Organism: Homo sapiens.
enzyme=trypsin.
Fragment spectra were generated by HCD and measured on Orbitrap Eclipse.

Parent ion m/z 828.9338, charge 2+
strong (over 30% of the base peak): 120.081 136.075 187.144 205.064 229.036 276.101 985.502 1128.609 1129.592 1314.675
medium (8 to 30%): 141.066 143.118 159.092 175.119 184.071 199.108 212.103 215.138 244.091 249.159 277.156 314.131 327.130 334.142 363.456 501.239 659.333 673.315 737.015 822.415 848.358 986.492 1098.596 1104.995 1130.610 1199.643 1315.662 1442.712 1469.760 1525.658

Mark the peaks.
  175.12 y1
  501.24 y3
  985.50 y8
  1098.60 y9
  1199.64 y10
  1314.68 y11
  1442.71 y12
  215.14 b2
  187.14 a2
  136.08 imm. Y

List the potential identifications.
TLQDTLSNAVIYYR (99%)